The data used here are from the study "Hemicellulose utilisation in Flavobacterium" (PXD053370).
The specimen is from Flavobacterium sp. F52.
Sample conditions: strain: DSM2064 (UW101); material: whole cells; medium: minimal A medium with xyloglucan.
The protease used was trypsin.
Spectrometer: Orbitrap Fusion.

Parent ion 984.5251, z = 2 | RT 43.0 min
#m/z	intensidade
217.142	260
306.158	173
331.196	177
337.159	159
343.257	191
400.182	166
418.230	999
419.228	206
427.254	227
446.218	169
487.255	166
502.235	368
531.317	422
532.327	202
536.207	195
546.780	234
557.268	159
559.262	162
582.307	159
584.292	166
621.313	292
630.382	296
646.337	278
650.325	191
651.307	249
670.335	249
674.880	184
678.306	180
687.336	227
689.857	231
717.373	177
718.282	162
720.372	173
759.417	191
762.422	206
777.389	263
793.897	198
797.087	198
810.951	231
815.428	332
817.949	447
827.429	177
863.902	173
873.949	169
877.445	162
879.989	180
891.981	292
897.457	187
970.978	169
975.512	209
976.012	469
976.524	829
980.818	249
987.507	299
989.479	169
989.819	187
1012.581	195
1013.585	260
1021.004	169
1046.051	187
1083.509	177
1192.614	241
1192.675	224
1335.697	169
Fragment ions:
ion	m/z
y4	418.230
prec-NH3++	976.012
y15++	817.949
y5	531.317
y6	630.382
b6	777.389
prec-H2O++	975.512
b4	536.207
y3	331.196
a2	306.158
Plausible peptides:
- WFSDLKDFSLVVISPSK: highly likely
Formula: C94H142N20O26
Monoisotopic mass: 1967.0404 Da
Bonds covered: 7 of 16